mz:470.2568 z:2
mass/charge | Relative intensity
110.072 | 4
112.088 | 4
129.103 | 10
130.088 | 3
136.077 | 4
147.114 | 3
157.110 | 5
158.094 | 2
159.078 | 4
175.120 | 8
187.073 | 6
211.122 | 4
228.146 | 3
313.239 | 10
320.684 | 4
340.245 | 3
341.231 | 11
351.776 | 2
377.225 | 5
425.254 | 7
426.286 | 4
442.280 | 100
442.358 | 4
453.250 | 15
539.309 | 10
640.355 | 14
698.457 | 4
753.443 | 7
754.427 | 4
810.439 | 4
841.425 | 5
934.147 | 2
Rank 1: GELTGHLGR - very high, 98%
Theoretical neutral mass: 938.4934 Da; Intensity explained: 27%; Bonds covered: 4 of 8; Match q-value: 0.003; Protein: GTPase (C3Y92_08865, A0A4P6HMW0); Observed mass: 938.499 Da; Stretches of unproven order: G1-E2, G5-G8
Fragment ions: 110.072: H immonium, 112.088: R-NH3 immonium, 157.110: y1-H2O, 158.094: y1-NH3, 159.078: a2, 175.120: y1, 187.073: b2, 320.684: y6^2, 377.225: y7^2, 539.309: y5, 640.355: y6, 753.443: y7

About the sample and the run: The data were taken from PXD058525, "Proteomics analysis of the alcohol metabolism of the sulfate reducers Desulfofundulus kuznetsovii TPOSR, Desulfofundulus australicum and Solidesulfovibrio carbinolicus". Recorded for this sample: material: cells; genotype: wild type; treatment: electron donor: ethanol; dose: 20 mM; medium: sulfate basal medium with cobalt and vitamin B12; time: mid-exponential phase. Enzyme: trypsin. Acquired on Orbitrap Exploris 480 with HCD.